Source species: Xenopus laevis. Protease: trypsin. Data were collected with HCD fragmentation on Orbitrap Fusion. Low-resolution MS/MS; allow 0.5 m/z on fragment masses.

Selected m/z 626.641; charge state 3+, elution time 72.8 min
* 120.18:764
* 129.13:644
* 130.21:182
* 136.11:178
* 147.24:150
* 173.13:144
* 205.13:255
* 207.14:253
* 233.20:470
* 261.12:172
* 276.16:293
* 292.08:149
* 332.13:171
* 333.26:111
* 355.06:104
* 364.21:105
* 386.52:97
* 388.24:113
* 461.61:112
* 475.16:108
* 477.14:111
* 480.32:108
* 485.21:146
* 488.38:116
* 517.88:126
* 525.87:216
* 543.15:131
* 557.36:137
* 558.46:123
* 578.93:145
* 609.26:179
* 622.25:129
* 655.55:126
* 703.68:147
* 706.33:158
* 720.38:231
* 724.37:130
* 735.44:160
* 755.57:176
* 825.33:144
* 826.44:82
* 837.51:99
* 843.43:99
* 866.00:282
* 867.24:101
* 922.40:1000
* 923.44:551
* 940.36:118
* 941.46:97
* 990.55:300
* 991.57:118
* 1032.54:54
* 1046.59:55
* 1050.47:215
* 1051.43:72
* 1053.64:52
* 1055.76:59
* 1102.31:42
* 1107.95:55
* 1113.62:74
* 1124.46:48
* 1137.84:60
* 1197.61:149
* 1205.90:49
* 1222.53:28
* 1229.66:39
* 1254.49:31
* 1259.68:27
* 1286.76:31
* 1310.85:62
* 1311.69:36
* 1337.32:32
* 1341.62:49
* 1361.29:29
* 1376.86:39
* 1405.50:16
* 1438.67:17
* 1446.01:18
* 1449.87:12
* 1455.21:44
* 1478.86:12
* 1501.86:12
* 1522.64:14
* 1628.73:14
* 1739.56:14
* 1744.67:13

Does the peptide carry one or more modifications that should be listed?
No modifications to list.

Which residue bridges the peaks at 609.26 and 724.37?
They sit 115.11 apart, and that matches aspartate (D) (residue mass 115.03).

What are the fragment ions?
y4 at 480.32, y5 +E at 609.26, y6 +D at 724.37, y7 +T at 825.33, y8 +P at 922.40, y8(2+) at 461.61, y9 +K at 1050.47, y9(2+) at 525.87, y10 +F at 1197.61, y12(2+) +EI at 720.38, y14(2+) +SF at 837.51, y15(2+) +G at 866.00, b2 +FG at 205.13, b3 +S at 292.08, b9 at 1053.64, y6-H2O at 706.33, y9-H2O at 1032.54, b14-H2O at 1628.73, b15-H2O(2+) at 843.43, F immonium at 120.18, y7+i at 826.44, y8+i at 923.44, y9+i at 1051.43

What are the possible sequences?
#1 FGSFEIFKPTDEFTGR (confidence 0.99)

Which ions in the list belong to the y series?
y4, y5, y6, y7, y8, y9, y10, y12, y14 and y15.